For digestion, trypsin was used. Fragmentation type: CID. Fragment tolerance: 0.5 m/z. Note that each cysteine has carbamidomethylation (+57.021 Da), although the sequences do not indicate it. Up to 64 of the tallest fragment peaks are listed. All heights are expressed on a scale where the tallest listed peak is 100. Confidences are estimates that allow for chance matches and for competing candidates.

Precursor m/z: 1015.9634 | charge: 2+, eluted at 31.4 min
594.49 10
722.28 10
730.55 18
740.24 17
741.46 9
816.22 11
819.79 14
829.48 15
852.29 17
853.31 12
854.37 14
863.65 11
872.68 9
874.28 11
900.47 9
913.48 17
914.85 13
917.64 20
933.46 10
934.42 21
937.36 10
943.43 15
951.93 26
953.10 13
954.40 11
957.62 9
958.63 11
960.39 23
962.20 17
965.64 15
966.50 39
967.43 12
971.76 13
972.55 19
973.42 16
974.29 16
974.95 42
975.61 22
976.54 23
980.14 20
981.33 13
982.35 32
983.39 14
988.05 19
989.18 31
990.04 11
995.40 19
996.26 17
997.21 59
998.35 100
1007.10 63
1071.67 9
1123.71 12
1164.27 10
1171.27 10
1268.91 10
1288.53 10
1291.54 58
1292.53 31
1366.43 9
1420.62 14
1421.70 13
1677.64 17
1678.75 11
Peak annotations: 816.22 y8, 960.39 y10 +GS, 1123.71 y11 +Y, 1291.54 y13 +PA, 1420.62 y14 +E, 1677.64 y16 +QE, 951.93 y18 2+ +PQ, 740.24 b6, 1071.67 b9 +PAY, 722.28 b6-H2O, 1007.10 prec-H2O 2+, 1292.53 y13 iso1, 1421.70 y14 iso1, 1678.75 y16 iso1
Interpretation: KPQQEEPAYGSGYGSGYGR (confidence 0.90)
Modifications: none
Calculated monoisotopic mass: 2029.9130 Da
Intensity explained: 26%
Bond coverage: 7 of 18
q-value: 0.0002
Neutral mass: 2029.912 Da